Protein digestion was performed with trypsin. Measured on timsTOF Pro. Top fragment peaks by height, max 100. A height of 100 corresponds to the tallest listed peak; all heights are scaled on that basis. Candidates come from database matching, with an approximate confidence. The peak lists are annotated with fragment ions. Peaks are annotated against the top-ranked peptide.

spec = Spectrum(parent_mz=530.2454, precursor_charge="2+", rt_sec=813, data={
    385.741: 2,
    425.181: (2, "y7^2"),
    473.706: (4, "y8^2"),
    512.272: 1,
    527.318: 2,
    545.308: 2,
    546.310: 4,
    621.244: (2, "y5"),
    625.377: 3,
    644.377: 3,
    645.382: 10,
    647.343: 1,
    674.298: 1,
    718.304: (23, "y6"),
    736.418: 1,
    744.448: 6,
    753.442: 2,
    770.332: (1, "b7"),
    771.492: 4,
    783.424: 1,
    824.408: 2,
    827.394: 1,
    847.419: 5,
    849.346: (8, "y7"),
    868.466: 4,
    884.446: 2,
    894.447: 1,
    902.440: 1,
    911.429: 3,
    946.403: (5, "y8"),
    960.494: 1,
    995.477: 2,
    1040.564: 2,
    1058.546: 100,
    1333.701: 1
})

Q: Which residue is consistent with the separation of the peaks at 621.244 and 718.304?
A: Here the gap is 97.060, a match for proline (P) with its residue mass of 97.053.

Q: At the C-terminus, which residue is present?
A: R, arginine.

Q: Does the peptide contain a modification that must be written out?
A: No, nothing to report.

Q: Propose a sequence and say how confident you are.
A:
- IPMPESDDR 99%

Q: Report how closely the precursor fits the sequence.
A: Theoretical m/z 530.2424; mass error +5.6 ppm.

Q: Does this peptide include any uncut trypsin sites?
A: Count: 0.

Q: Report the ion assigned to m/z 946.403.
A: Assignment for m/z 946.403: y8, i.e. the last 8 residues (PMPESDDR), charge 1+.